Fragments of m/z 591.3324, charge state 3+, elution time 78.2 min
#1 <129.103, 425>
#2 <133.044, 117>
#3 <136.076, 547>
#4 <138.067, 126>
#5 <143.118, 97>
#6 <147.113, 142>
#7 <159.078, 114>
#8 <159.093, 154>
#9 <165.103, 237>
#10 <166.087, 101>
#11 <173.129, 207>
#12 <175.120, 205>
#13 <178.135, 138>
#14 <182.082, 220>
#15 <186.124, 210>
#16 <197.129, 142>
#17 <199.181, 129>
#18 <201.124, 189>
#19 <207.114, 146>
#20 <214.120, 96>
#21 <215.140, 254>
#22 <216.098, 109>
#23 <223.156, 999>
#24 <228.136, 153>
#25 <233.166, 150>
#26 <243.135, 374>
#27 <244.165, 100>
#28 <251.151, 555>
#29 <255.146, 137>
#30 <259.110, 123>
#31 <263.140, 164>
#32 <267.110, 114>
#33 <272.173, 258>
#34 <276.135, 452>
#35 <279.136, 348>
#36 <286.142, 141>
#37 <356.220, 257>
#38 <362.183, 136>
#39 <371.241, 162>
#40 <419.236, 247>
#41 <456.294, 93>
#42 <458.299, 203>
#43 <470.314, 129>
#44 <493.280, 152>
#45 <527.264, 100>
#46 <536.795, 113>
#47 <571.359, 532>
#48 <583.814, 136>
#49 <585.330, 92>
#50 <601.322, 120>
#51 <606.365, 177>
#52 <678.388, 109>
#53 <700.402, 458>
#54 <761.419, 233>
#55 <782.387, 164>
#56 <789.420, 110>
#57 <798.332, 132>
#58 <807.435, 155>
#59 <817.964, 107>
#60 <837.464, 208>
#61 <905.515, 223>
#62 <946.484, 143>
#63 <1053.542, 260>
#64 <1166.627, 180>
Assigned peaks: int LS-CO 173.129 | y1 175.120 | y3++ 186.124 | int VP 197.129 | int LS 201.124 | int IE-CO 215.140 | a2 223.156 | int IE 243.135 | b2 251.151 | y2-NH3 255.146 | int EH 267.110 | y2 272.173 | int IEL 356.220 | b3-H2O 362.183 | y3 371.241 | y7++ 419.236 | y4 470.314 | b4 493.280 | b9++ 536.795 | y5 571.359 | y10++ 583.814 | parent-H2O+++ 585.330 | b10++ 601.322 | b5 606.365 | y6 700.402 | y13++ 761.419 | y14++ 817.964 | y7 837.464 | y9 1053.542 | y10 1166.627
What it could be:
1. HIELILSEHETVVPR, 99%
Modifications: none | Chemical formula: C79H130N22O24 | Error: +7.1 ppm | Matched intensity: 55% | Bond coverage: 12 of 14 | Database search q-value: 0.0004 | Protein: Large ribosomal subunit protein uL22 (NEMVEDRAFT_v1g162224, A7RSF0) | Observed mass: 1770.975 Da | Cleavage: one end was not made by the enzyme

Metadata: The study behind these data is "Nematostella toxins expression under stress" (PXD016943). The specimen is from Nematostella vectensis. The sample: material: whole polyps (3 females pooled); strain: North Carolina population; treatment: control (20 °C, normal conditions). Digestion: trypsin. Instrument: Q Exactive (fragmentation by HCD).